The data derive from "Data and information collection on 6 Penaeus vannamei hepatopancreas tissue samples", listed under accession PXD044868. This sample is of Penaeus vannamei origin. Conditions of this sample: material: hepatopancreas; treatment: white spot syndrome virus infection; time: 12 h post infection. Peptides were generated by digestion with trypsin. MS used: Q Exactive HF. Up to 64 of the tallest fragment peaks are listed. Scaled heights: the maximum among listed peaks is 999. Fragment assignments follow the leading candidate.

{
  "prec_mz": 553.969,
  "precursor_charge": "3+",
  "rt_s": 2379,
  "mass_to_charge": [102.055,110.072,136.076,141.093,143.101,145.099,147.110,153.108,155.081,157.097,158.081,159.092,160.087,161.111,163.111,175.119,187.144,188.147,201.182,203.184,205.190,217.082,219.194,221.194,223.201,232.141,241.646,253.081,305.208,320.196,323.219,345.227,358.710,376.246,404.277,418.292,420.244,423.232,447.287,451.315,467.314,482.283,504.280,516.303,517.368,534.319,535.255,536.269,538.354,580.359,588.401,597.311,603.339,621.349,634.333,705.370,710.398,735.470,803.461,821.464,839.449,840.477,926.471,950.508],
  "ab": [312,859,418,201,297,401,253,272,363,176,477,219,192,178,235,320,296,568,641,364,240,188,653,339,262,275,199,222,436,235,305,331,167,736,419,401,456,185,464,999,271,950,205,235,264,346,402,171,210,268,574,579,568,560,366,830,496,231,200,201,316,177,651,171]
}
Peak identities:
| m/z | ion |
|---|---|
| 102.055 | imm. E |
| 110.072 | imm. H |
| 175.119 | y1 |
| 232.141 | y2 |
| 241.646 | y4++ |
| 345.227 | y3 |
| 376.246 | b1 |
| 447.287 | b2 |
| 482.283 | y4 |
| 516.303 | b3-H2O |
| 534.319 | b3 |
| 597.311 | y5 |
| 603.339 | b4-H2O |
| 621.349 | b4 |
| 710.398 | y6 |
| 803.461 | b6-H2O |
| 821.464 | b6 |
| 839.449 | y7 |
| 926.471 | y8 |
| 950.508 | b7 |
Sequence: (+304.21)-AASSLSELDHLGR, 0.99
Modifications: an iTRAQ 8-plex tag on the N-terminus
Formula: C63[13C]7H118N21[15N]O24
Calculated mass: 1658.8895 Da
Intensity explained: 37%
Cleavages seen: 12 of 12
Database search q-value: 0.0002
Stretches of unproven order: none